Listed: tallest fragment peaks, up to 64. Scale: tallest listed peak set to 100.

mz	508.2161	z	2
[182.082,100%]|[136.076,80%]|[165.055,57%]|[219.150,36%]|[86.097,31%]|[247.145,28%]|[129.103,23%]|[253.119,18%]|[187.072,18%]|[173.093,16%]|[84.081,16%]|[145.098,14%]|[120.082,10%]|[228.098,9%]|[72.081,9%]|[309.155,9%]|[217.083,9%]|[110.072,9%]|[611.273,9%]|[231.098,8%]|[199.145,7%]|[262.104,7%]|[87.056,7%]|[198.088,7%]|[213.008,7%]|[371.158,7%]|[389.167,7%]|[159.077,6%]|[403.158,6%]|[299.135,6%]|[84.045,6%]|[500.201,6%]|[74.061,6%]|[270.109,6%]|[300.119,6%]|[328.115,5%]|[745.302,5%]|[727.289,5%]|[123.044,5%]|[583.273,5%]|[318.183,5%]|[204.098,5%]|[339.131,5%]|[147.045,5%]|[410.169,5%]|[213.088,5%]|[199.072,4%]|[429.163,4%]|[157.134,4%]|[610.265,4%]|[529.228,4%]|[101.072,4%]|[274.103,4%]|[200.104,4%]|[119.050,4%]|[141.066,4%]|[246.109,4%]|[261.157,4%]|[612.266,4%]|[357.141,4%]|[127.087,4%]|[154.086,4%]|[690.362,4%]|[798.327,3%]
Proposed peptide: ATDTETGSAY
Est. probability: 90%
Theoretical neutral mass: 1014.4142 Da | Error: +3.4 ppm | Bonds covered: 4 of 9 | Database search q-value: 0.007 | Protein: Serine/threonine-protein kinase PLK3 (PLK3, Q9H4B4) | Taxon: Homo sapiens | Residues the ladder does not order: A1-T2, D3-T4, E5-S8
Explained peaks:
[182.082,100%] = y1|[136.076,80%] = imm. Y|[165.055,57%] = n/a|[219.150,36%] = n/a|[86.097,31%] = n/a|[247.145,28%] = n/a|[129.103,23%] = n/a|[253.119,18%] = y2|[187.072,18%] = n/a|[173.093,16%] = b2|[84.081,16%] = n/a|[145.098,14%] = a2|[120.082,10%] = n/a|[228.098,9%] = int. TGS-H2O|[72.081,9%] = n/a|[309.155,9%] = n/a|[217.083,9%] = n/a|[110.072,9%] = n/a|[611.273,9%] = n/a|[231.098,8%] = n/a|[199.145,7%] = n/a|[262.104,7%] = n/a|[87.056,7%] = n/a|[198.088,7%] = n/a|[213.008,7%] = n/a|[371.158,7%] = b4-H2O|[389.167,7%] = b4|[159.077,6%] = n/a|[403.158,6%] = n/a|[299.135,6%] = n/a|[84.045,6%] = imm. E-H2O|[500.201,6%] = b5-H2O|[74.061,6%] = imm. T|[270.109,6%] = b3-H2O|[300.119,6%] = n/a|[328.115,5%] = n/a|[745.302,5%] = b8-H2O|[727.289,5%] = n/a|[123.044,5%] = n/a|[583.273,5%] = n/a|[318.183,5%] = n/a|[204.098,5%] = n/a|[339.131,5%] = n/a|[147.045,5%] = n/a|[410.169,5%] = n/a|[213.088,5%] = n/a|[199.072,4%] = n/a|[429.163,4%] = n/a|[157.134,4%] = n/a|[610.265,4%] = n/a|[529.228,4%] = n/a|[101.072,4%] = n/a|[274.103,4%] = n/a|[200.104,4%] = n/a|[119.050,4%] = n/a|[141.066,4%] = n/a|[246.109,4%] = int. TGS|[261.157,4%] = n/a|[612.266,4%] = n/a|[357.141,4%] = n/a|[127.087,4%] = n/a|[154.086,4%] = n/a|[690.362,4%] = n/a|[798.327,3%] = n/a

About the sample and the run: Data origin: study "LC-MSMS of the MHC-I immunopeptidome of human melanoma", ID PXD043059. Organism of origin: Homo sapiens. Recorded for this sample: extract: MHC class I immunoprecipitated peptides. The peptides were measured without protease digestion. Instrument | orbitrap.